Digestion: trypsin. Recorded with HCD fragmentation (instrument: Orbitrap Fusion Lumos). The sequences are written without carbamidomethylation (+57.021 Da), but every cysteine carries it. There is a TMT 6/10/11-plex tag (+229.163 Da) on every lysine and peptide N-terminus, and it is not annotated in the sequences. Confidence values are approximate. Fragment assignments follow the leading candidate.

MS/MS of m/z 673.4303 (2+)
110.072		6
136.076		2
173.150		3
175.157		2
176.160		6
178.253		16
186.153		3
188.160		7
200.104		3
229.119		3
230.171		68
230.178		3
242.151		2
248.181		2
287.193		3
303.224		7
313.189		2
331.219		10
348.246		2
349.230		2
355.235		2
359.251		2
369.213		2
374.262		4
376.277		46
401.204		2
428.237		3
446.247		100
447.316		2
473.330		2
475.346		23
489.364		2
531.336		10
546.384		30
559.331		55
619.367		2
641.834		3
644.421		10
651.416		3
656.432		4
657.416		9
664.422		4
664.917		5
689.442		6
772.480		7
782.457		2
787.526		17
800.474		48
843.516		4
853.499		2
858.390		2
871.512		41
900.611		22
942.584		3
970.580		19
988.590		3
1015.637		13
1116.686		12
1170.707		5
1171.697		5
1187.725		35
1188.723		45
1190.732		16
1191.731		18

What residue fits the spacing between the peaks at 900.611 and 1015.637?
The gap equals 115.026 and corresponds to aspartate (D), which has a residue mass of 115.027.

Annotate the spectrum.
  376.277 y1 +K
  475.346 y2 +V
  546.384 y3 +A
  787.526 y5 +IQ
  900.611 y6 +L
  1015.637 y7 +D
  331.219 b1 +T
  446.247 b2 +D
  559.331 b3 +L
  800.474 b5 +IQ
  871.512 b6 +A
  970.580 b7 +V
  359.251 y1-NH3
  656.432 y4-H2O
  657.416 y4-NH3
  428.237 b2-H2O
  782.457 b5-H2O
  853.499 b6-H2O
  303.224 a1
  531.336 a3
  772.480 a5
  843.516 a6
  942.584 a7
  664.422 precursor-H2O^2+
  664.917 precursor-NH3^2+
  200.104 int. QA
  229.119 int. DL
  242.151 int. IQ
  313.189 int. IQA
  355.235 int. LIQ
  230.171 tag ion

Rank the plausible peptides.
  TDLIQAVK | near certain, 99%

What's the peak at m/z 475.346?
Identity of m/z 475.346: y2 - the last 2 residues (VK), charge 1+.